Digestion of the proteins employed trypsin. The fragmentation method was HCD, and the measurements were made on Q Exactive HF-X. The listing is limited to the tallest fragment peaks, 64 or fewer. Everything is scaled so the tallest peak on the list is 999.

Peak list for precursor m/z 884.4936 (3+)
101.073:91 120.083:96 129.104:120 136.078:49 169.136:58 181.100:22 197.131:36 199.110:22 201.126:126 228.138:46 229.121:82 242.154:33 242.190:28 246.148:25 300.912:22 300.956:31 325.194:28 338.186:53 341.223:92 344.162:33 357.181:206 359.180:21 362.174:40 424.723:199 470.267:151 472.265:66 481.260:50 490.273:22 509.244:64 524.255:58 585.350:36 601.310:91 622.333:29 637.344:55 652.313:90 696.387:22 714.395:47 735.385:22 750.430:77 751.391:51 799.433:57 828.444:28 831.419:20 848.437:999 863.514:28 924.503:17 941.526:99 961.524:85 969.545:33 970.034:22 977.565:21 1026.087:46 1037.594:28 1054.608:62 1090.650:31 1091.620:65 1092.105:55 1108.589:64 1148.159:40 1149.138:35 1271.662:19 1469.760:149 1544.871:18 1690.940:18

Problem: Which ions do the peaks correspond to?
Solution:
m/z 338.186: y2 +YR
m/z 524.255: y4 +GE
m/z 652.313: y5 +Q
m/z 751.391: y6 +V
m/z 848.437: y7 +P
m/z 424.723: y7(2+)
m/z 961.524: y8 +I
m/z 481.260: y8(2+)
m/z 1108.589: y9 +F
m/z 1271.662: y10 +Y
m/z 1469.760: y12 +PT
m/z 735.385: y12(2+)
m/z 799.433: y13(2+) +K
m/z 969.545: y16(2+) +NLL
m/z 1026.087: y17(2+) +I
m/z 1148.159: y19(2+) +LM
m/z 229.121: b2 +DL
m/z 357.181: b3 +Q
m/z 470.267: b4 +L
m/z 601.310: b5 +M
m/z 714.395: b6 +I
m/z 828.444: b7 +N
m/z 941.526: b8 +L
m/z 1054.608: b9 +L
m/z 1690.940: b14
m/z 831.419: y7-17
m/z 472.265: y8-18(2+)
m/z 696.387: b6-18
m/z 924.503: b8-17
m/z 1037.594: b9-17
m/z 1149.138: b20-17(2+)
m/z 201.126: a2
m/z 169.136: int PV-28
m/z 181.100: int PT-18
m/z 197.131: int PV
m/z 199.110: int PT
m/z 228.138: int IN
m/z 242.154: int LQ
m/z 242.190: int LK
m/z 325.194: int PVQ
m/z 341.223: int INL
m/z 344.162: int PTY-18
m/z 359.180: int MIN
m/z 362.174: int PTY
m/z 490.273: int KPTY
m/z 509.244: int PTYF
m/z 622.333: int PTYFI
m/z 101.073: immonium Q
m/z 120.083: immonium F
m/z 136.078: immonium Y

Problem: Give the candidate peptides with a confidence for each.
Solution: DLQLMINLLKPTYFIPVQGEYR - 0.99

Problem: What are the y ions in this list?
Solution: y2, y4, y5, y6, y7, y8, y9, y10, y12, y13, y16, y17 and y19.

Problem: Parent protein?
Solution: Ribonuclease J (rnj, A0AAW9K6W0, Carnobacterium maltaromaticum), residues 370 to 391.

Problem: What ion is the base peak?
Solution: m/z 848.437 is labelled y7, which refers to the last 7 residues (PVQGEYR), charge 1+.